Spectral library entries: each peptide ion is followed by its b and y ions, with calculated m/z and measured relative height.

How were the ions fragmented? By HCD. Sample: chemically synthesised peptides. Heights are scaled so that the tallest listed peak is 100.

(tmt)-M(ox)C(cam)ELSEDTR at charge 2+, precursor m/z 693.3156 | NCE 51
  849.395	3 y7
  720.352	3 y6
  666.279	1 b3
  607.268	1 y5
  537.236	1 b2
  520.236	1 y4
  391.194	3 y3
  377.206	1 b1
  276.167	100 y2
  175.119	35 y1

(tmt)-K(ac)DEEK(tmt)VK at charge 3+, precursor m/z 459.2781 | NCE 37
  976.551	3 y6
  773.388	11 b4
  732.482	2 y4
  644.345	19 b3
  615.361	20 b6(2+)
  603.439	7 y3
  565.827	100 b5(2+)
  515.303	43 b2
  488.779	2 y6(2+)
  431.266	12 y5(2+)
  400.276	12 b1
  366.744	4 y4(2+)
  322.676	4 b3(2+)
  302.223	2 y3(2+)
  258.155	3 b2(2+)
  246.181	11 y2
  147.113	24 y1

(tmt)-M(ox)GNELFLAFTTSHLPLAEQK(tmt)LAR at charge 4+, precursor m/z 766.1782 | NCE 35
  1557.782	1 b12
  1504.916	1 y11
  1367.857	9 y10
  1268.655	3 b9
  1254.773	70 y9
  1157.720	3 y8
  1136.654	5 y18(2+)
  1121.586	18 b8
  1063.120	12 y17(2+)
  1050.549	14 b7
  1044.636	6 y7
  1006.578	42 y16(2+)
  973.599	4 y6
  971.060	42 y15(2+)
  937.465	63 b6
  904.466	3 b14(2+)
  897.525	47 y14(2+)
  847.002	35 y13(2+)
  844.557	4 y5
  796.478	32 y12(2+)
  790.397	65 b5
  758.105	2 y18(3+)
  752.962	29 y11(2+)
  709.083	6 y17(3+)
  684.432	36 y10(2+)
  677.313	40 b4
  671.388	9 y16(3+)
  647.709	11 y15(3+)
  627.890	100 y9(2+)
  598.686	7 y14(3+)
  579.364	2 y8(2+)
  565.003	4 y13(3+)
  548.270	4 b3
  531.321	4 y12(3+)
  522.822	1 y7(2+)
  502.310	4 y11(3+)
  487.303	1 y6(2+)
  422.782	4 y5(2+)
  377.206	1 b1
  246.156	1 y2
  175.119	7 y1

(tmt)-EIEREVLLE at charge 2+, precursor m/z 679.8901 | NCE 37
  1098.636	19 b7
  1000.567	38 y8
  985.552	10 b6
  887.483	14 y7
  886.483	5 b5
  758.441	29 y6
  606.363	76 b8(2+)
  602.340	10 y5
  601.339	38 b3
  549.821	100 b7(2+)
  493.279	52 b6(2+)
  472.297	24 b2
  444.245	14 y7(2+)
  443.745	52 b5(2+)
  379.724	10 y6(2+)
  379.224	24 b4(2+)
  359.213	29 b1
  261.145	33 y2
  148.060	14 y1

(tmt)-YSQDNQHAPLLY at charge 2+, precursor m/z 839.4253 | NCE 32
  1173.549	39 b8
  1102.511	51 b7
  965.453	100 b6
  837.394	24 b5
  748.888	7 b11(2+)
  723.351	30 b4
  713.398	2 y6
  692.346	23 b10(2+)
  635.804	15 b9(2+)
  608.324	7 b3
  587.278	55 b8(2+)
  576.339	3 y5
  551.759	65 b7(2+)
  505.302	17 y4
  480.266	3 b2
  393.234	5 b1
  295.165	11 y2
  182.081	2 y1

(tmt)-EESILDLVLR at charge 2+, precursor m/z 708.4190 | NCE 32
  1241.719	13 b9
  1128.635	26 b8
  1057.625	13 y9
  1029.567	26 b7
  928.583	13 y8
  916.482	100 b6
  801.456	13 b5
  728.466	9 y6
  688.371	22 b4
  615.382	4 y5
  575.287	9 b3
  500.355	87 y4
  488.255	17 b2
  359.213	17 b1
  175.119	48 y1

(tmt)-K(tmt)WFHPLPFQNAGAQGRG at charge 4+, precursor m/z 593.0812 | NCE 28
  1102.539	11 y11
  1005.486	4 y10
  858.418	8 y9
  820.479	9 b9(2+)
  756.450	12 b8(2+)
  730.359	26 y8
  656.841	3 y13(2+)
  634.389	100 b6(2+)
  616.316	18 y7
  609.015	10 b11(3+)
  585.336	28 b10(3+)
  577.847	13 b5(2+)
  551.773	38 y11(2+)
  547.322	19 b9(3+)
  545.279	44 y6
  529.321	44 b4(2+)
  504.636	6 b8(3+)
  488.258	4 y5
  460.792	3 b3(2+)
  455.613	6 b7(3+)
  423.262	13 b6(3+)
  417.220	7 y4
  289.162	4 y3

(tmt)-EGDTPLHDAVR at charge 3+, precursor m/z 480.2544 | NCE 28
  842.446	29 b6
  807.447	8 y7
  710.394	19 y6
  632.309	83 b4
  583.288	10 b9(2+)
  547.769	16 b8(2+)
  540.775	3 y10(2+)
  531.261	100 b3
  490.256	14 b7(2+)
  460.251	71 y4
  454.751	88 y8(2+)
  416.234	2 b2
  404.227	46 y7(2+)
  359.213	3 b1
  355.701	7 y6(2+)
  345.224	25 y3
  299.159	94 y5(2+)
  274.187	2 y2
  175.119	67 y1

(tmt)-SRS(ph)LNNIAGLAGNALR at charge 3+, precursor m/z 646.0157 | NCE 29
  1296.738	10 y13
  1069.611	9 y11
  955.568	10 y10
  881.464	9 b15(2+)
  842.484	96 y9
  824.922	9 b14(2+)
  789.404	11 b13(2+)
  771.447	69 y8
  714.426	8 y7
  703.871	13 b11(2+)
  668.353	33 b10(2+)
  611.811	14 b9(2+)
  601.342	34 y6
  583.300	72 b8(2+)
  547.781	100 b7(2+)
  530.305	25 y5
  491.239	81 b6(2+)
  434.218	31 b5(2+)
  320.654	24 b3(2+)
  175.119	30 y1

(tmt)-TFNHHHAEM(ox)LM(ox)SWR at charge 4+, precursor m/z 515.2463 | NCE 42
  866.447	35 b5
  729.388	82 b4
  708.350	5 y5
  675.814	14 b9(2+)
  602.296	57 b8(2+)
  595.266	20 y4
  592.329	67 b3
  537.775	53 b7(2+)
  502.257	81 b6(2+)
  478.286	27 b2
  450.879	10 b9(3+)
  448.230	100 y3
  433.727	46 b5(2+)
  401.867	37 b8(3+)
  365.198	10 b4(2+)
  361.198	33 y2
  358.853	17 b7(3+)
  335.173	17 b6(3+)
  331.218	27 b1
  175.119	67 y1

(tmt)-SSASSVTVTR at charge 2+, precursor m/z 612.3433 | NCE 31
  1049.568	67 b9
  948.520	67 b8
  907.484	81 y9
  849.452	100 b7
  820.452	28 y8
  749.415	47 y7
  748.404	68 b6
  662.383	17 y6
  649.335	50 b5
  575.351	12 y5
  562.303	23 b4
  476.283	10 y4
  475.271	12 b3
  404.234	22 b2
  317.202	36 b1
  276.167	11 y2
  175.119	93 y1

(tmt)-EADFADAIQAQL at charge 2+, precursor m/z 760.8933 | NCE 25
  1261.626	23 b10
  1190.589	32 b9
  1162.574	3 y11
  1062.531	77 b8
  949.446	100 b7
  878.409	39 b6
  763.382	13 b5
  692.345	11 b4
  572.340	2 y5
  545.277	10 b3
  459.256	12 y4
  430.250	1 b2
  359.213	2 b1
  331.198	19 y3
  260.160	30 y2